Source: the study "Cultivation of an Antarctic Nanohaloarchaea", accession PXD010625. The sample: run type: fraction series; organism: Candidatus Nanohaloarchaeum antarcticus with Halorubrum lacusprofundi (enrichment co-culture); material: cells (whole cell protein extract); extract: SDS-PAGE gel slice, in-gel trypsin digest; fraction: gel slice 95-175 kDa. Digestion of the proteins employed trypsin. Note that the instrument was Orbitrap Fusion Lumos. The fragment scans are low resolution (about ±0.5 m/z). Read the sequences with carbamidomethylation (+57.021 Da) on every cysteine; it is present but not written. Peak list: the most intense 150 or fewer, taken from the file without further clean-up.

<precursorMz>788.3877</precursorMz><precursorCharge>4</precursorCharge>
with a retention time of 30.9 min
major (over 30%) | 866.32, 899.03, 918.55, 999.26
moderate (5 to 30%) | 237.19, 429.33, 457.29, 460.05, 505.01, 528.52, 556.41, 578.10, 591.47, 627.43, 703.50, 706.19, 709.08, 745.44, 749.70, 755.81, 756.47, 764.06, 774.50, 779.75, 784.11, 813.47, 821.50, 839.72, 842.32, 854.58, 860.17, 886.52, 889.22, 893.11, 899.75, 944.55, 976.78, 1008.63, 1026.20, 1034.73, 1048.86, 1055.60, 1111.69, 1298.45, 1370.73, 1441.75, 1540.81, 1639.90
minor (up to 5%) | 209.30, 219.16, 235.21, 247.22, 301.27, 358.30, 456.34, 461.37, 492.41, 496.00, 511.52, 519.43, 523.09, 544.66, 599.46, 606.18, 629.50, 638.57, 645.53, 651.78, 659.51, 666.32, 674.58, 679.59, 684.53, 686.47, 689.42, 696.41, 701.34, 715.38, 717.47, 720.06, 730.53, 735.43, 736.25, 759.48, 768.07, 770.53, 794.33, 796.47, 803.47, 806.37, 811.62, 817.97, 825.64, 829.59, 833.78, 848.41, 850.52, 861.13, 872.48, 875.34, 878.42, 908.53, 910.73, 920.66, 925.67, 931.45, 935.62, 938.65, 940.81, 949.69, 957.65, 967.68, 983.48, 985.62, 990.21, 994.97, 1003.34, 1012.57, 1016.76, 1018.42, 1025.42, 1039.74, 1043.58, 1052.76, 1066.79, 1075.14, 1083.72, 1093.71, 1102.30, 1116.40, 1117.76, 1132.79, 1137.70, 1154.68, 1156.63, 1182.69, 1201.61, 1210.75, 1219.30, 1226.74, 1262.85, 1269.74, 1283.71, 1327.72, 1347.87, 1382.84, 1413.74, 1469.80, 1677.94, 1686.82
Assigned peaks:
mz,ion
492.41,y4
591.47,y5 +V
821.50,y7 +DD
918.55,y8 +P
460.05,y8 2+
1055.60,y9 +H
1154.68,y10 +V
578.10,y10 2+
1083.72,y20 2+
1262.85,y24 2+
842.32,y24 3+
1298.45,y25 2+ +A
899.03,y26 3+ +V
457.29,b4
556.41,b5 +V
627.43,b6 +A
886.52,b9 +SGD
985.62,b10 +V
999.26,b20 2+
1048.86,b21 2+ +V
745.44,b22 3+ +H
803.47,y7-H2O
429.33,a4
528.52,y9 2+ or a5
Leading candidate: VGYHVASGDVSERPIVASGDVHPDDVVAFR
Estimated confidence: 90%
Molecular formula: C138H212N40O45 | Precursor mass error: -9.9 ppm | Observed mass: 3149.522 Da